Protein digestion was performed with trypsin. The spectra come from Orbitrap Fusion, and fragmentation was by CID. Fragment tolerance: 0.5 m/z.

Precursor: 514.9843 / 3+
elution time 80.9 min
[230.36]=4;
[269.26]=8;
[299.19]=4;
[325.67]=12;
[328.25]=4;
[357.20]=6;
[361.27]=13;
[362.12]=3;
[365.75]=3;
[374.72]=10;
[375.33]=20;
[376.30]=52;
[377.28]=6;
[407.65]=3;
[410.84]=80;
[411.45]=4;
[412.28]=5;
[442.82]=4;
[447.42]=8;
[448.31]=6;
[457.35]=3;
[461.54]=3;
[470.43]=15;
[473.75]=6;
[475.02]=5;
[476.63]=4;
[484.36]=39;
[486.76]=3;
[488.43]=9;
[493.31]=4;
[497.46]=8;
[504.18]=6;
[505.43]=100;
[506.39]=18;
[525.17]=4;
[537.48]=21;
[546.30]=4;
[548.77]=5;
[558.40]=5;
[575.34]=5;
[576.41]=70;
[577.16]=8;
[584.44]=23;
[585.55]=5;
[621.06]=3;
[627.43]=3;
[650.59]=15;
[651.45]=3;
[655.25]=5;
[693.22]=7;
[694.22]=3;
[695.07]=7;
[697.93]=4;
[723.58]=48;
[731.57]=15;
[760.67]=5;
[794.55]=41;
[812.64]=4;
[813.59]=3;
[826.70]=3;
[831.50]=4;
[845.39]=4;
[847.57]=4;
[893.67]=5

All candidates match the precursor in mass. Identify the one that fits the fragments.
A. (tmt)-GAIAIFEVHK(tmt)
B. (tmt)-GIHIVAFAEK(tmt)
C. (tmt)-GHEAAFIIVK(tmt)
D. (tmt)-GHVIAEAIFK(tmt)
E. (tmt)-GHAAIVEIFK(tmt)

Final answer: B, (tmt)-GIHIVAFAEK(tmt). b and y ions that find a matching peak: 3 for A, 17 for B, 4 for C, 2 for D and 3 for E.

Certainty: almost certain, 99%
Peak labels: 325.67 is b4^2, 375.33 is b5^2, 376.30 is y1, 377.28 is y1 isotope, 410.84 is b6^2, 447.42 is y6^2, 484.36 is b7^2, 488.43 is y2-17, 505.43 is y2, 506.39 is y2 isotope, 537.48 is b3, 576.41 is y3, 584.44 is b9^2, 650.59 is b4, 651.45 is b4 isotope, 723.58 is y4, 731.57 is b5-18, 794.55 is y5, 893.67 is y6